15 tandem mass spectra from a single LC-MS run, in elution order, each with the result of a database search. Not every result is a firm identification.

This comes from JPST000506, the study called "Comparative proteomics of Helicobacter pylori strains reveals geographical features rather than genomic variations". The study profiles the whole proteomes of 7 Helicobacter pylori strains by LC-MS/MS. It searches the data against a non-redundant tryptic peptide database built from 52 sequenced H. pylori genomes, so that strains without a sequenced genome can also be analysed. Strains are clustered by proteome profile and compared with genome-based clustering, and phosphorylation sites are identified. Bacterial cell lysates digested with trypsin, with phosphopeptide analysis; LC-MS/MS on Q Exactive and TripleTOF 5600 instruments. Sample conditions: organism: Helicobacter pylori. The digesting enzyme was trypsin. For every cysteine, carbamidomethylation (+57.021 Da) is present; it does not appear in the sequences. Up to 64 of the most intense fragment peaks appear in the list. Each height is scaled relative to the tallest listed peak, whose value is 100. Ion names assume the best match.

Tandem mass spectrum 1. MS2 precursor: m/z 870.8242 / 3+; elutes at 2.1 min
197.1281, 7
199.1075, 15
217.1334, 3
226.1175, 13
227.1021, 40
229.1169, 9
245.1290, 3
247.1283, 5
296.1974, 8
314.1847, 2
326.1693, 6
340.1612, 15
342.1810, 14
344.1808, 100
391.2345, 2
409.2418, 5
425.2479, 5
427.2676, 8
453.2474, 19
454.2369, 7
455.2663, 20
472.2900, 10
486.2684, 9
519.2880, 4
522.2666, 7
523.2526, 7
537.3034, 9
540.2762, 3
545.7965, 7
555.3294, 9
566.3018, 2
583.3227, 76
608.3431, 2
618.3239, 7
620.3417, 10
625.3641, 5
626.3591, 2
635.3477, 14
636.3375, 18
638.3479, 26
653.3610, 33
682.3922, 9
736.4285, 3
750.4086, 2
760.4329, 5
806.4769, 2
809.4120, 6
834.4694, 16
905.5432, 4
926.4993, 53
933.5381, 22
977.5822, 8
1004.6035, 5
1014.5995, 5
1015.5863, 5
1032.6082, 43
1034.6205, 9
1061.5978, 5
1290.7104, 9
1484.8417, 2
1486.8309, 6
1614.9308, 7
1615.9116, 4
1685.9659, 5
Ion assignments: none made
Candidate: unidentified

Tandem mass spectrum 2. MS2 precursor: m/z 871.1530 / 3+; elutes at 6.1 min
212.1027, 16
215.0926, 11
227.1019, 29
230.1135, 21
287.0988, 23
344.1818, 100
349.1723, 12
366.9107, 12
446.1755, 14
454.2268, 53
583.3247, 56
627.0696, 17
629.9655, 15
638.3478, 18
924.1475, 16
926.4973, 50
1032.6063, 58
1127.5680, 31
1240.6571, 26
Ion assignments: none made
Candidate: none found

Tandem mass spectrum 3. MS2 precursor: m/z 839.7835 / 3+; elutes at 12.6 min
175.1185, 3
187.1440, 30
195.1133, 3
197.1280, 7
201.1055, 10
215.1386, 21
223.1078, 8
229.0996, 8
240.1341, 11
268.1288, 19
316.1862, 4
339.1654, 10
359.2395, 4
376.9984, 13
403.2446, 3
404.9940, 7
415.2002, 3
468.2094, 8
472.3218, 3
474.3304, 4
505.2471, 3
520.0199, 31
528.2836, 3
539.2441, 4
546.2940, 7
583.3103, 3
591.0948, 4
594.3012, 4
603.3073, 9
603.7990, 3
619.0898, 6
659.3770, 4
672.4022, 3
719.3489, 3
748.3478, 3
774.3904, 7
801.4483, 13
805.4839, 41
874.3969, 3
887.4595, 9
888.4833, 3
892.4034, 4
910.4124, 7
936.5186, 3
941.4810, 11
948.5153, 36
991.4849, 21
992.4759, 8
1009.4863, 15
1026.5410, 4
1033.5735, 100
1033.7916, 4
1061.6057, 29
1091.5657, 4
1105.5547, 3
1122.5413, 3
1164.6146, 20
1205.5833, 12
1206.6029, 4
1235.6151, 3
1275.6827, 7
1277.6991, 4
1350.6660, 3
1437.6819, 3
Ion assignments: none made
Candidate: no peptide assigned

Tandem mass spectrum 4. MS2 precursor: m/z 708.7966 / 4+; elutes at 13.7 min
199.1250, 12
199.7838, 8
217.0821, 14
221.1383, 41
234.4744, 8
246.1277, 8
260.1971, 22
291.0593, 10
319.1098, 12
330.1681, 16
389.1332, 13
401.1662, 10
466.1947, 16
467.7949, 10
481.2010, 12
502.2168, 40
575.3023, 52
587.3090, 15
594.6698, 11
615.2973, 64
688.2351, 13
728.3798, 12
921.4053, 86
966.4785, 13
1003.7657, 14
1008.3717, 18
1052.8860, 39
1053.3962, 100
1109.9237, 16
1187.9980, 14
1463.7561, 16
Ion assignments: none made
Candidate: none found

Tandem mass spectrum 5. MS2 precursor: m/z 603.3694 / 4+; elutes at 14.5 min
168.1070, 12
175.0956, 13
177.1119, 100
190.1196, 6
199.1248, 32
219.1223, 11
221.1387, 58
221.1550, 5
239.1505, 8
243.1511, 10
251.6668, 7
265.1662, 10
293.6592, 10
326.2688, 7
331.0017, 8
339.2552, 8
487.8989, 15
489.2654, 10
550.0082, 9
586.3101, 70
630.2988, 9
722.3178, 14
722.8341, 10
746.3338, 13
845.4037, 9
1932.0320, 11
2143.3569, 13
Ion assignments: none made
Candidate: no confident match

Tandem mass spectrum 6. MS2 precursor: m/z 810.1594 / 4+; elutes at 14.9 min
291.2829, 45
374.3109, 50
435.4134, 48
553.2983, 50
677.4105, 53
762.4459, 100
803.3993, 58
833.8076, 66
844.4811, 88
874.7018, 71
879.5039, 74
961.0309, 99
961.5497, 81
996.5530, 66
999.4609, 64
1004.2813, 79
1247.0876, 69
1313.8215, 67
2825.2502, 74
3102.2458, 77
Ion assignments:
677.4105  y11^2
762.4459  y13^2 +AV
879.5039  y15^2 +AY
961.0309  y16^2 +Y
996.5530  y17^2 +A
Candidate: LDYTSSTSNNYAYAYAVETLLNLEIPRR
Probability correct: 60%

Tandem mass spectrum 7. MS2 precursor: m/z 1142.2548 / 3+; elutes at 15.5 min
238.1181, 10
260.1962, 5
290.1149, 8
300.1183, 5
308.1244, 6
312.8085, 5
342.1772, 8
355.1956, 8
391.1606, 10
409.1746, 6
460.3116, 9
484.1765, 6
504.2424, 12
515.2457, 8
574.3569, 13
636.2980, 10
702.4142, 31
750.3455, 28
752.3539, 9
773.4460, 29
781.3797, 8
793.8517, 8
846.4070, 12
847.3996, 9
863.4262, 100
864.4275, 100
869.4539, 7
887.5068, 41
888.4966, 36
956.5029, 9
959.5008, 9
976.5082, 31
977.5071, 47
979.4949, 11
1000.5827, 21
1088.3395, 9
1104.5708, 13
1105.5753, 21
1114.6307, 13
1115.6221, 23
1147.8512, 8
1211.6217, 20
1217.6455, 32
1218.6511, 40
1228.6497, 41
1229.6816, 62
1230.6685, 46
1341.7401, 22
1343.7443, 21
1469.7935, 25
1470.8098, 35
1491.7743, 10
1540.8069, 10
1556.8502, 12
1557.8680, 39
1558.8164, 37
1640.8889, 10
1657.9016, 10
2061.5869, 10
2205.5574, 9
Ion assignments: none made
Candidate: unassigned

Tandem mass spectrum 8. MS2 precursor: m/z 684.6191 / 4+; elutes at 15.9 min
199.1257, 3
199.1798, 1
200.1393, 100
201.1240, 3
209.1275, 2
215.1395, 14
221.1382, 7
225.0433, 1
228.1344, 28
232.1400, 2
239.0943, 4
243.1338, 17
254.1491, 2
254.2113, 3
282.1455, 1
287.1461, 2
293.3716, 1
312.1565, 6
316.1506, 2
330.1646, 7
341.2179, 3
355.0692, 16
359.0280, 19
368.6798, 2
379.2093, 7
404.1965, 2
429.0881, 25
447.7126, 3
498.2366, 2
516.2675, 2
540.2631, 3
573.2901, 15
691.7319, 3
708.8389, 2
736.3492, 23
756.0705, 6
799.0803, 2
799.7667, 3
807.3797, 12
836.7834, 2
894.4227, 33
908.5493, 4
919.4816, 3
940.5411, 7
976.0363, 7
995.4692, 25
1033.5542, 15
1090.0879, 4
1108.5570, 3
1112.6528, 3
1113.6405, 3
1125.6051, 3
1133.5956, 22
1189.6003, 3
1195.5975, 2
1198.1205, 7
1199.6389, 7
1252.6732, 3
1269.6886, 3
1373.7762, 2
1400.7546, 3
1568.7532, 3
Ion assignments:
1198.1205  y21^2
799.0803  y21^3
836.7834  y22^3 +L
228.1344  b2 +QV
341.2179  b3 +L
1189.6003  y21-NH3^2
200.1393  a2
316.1506  int. ESV
Candidate: QVLNALNTLSKHPIWQSNQESVTK
Probability correct: 45%

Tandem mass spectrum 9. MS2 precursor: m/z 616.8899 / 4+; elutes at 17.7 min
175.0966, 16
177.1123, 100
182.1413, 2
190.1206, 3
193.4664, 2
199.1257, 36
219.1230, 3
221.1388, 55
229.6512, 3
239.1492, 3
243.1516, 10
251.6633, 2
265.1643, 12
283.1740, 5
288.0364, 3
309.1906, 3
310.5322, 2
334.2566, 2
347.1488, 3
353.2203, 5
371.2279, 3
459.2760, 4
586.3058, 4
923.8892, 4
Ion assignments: none made
Candidate: no peptide assigned

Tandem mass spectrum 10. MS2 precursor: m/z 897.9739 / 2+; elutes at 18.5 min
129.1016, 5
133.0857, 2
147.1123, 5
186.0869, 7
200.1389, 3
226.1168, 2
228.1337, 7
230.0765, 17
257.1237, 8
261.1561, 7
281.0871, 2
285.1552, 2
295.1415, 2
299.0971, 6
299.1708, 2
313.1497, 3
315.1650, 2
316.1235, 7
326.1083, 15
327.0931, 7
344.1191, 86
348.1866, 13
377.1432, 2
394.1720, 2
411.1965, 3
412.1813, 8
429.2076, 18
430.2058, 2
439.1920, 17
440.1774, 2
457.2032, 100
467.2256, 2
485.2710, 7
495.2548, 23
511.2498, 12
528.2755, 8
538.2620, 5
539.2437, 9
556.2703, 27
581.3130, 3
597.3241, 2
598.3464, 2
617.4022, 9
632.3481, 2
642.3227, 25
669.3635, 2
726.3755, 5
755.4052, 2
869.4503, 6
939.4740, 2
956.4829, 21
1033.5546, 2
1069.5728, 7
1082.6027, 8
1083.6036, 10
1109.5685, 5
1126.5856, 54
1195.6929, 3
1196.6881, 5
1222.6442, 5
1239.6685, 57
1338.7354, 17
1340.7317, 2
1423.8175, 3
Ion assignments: none made
Candidate: not identified

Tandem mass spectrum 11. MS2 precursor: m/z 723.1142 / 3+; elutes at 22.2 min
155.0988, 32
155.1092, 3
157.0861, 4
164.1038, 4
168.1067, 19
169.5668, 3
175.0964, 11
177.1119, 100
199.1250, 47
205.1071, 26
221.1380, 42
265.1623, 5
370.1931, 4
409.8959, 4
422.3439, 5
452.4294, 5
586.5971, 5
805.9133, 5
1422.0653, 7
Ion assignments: none made
Candidate: no peptide assigned

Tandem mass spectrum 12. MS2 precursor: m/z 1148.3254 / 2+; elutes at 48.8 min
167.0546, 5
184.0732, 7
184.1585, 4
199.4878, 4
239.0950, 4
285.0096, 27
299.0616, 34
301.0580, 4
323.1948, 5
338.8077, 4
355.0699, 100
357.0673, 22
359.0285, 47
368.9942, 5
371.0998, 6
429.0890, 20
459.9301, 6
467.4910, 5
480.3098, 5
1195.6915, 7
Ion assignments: none made
Candidate: no peptide assigned

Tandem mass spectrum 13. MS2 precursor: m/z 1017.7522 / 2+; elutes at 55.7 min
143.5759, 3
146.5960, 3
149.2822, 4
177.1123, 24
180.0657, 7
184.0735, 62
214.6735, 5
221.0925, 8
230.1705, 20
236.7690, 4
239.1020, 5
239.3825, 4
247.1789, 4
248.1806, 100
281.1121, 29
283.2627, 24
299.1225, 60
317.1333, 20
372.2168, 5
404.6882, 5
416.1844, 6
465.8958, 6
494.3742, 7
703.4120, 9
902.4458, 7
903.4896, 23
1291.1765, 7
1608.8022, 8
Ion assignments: none made
Candidate: unknown

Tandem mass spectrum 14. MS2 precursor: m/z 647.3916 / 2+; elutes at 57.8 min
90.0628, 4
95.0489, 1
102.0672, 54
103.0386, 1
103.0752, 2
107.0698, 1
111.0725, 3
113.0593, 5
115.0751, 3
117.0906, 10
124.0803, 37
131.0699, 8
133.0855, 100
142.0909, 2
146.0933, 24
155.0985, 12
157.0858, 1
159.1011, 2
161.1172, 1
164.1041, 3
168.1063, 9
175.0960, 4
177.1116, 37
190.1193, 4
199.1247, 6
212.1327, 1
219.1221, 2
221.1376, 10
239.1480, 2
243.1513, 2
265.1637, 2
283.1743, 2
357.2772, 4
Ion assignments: none made
Candidate: EKIIKLSTFSK
Probability correct: 60%

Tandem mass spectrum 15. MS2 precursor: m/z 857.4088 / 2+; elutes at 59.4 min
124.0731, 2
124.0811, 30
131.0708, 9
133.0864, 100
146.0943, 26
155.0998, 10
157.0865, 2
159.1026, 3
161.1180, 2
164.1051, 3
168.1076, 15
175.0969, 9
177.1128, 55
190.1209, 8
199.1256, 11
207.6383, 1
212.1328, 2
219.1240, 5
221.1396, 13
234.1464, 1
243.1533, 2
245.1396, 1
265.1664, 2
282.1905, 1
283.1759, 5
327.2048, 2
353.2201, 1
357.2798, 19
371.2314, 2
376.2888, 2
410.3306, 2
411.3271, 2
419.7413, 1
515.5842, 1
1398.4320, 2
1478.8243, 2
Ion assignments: none made
Candidate: unassigned